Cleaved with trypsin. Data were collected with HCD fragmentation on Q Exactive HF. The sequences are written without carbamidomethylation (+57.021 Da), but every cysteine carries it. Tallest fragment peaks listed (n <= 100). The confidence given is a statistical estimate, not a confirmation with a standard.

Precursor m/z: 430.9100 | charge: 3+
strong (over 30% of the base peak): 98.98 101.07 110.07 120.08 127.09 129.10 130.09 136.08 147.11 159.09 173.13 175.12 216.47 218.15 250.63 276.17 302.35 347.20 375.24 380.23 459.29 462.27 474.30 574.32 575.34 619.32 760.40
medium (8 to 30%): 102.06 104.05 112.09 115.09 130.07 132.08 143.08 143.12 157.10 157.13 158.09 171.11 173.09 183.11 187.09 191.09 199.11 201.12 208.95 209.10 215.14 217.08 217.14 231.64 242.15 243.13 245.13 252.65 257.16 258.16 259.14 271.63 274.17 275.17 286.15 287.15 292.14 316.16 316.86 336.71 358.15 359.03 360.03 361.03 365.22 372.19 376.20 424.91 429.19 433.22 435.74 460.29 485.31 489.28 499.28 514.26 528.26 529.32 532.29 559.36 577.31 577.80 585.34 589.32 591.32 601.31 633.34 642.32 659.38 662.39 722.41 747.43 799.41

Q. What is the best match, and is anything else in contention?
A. FREVSPTVVTR
How sure: 0.99

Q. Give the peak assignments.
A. 175.12 = y1; 276.17 = y2; 375.24 = y3; 474.30 = y4; 336.71 = y6²⁺; 433.22 = b3; 532.29 = b4; 619.32 = b5; 158.09 = y1-NH3; 259.14 = y2-NH3; 287.15 = b2-NH3; 601.31 = b5-H2O; 799.41 = b7-H2O; 591.32 = a5; 424.91 = precursor-H2O³⁺; 102.06 = immonium E; 112.09 = immonium R-NH3; 120.08 = immonium F

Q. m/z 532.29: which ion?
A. The annotation at m/z 532.29 is b4, which stands for the first 4 residues (FREV), charge 1+.

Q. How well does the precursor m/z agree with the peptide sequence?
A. By calculation the m/z is 430.9103, which means an error of -0.8 ppm.